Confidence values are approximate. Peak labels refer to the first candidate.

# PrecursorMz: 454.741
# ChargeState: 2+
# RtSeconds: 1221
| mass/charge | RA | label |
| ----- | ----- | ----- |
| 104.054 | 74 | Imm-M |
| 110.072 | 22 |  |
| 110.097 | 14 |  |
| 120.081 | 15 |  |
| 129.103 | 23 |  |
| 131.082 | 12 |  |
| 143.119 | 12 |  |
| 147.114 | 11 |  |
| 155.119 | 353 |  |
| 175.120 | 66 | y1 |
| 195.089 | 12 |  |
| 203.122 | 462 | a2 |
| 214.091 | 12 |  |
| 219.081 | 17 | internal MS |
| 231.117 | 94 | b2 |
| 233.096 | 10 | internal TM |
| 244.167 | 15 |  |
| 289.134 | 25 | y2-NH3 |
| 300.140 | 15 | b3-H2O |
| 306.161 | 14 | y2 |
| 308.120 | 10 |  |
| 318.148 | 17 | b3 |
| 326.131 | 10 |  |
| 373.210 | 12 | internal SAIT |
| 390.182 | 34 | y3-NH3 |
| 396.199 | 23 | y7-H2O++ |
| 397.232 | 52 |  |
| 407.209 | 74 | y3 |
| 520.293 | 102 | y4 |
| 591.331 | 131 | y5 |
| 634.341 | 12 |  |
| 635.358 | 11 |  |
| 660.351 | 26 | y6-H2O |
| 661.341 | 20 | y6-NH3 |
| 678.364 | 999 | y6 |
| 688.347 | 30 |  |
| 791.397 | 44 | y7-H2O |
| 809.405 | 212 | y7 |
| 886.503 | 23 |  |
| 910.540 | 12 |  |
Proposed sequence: VMSAITMR (prob. 99%)
Modified residues: none | Share of listed intensity explained: 79% | Bonds covered: 7 of 7 | Source protein: Uridylate kinase (pyrH, A0A4P6HH07) | Residues: 101-108 | Neutral mass: 907.467 Da | Residues the ladder does not order: none

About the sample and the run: Sample details: material: cells; genotype: wild type; treatment: electron donor: methanol; dose: 20 mM; medium: sulfate basal medium with cobalt and vitamin B12; time: mid-exponential phase. The sample was digested using trypsin. The mass spectrometer used was Orbitrap Exploris 480, with HCD as the fragmentation method.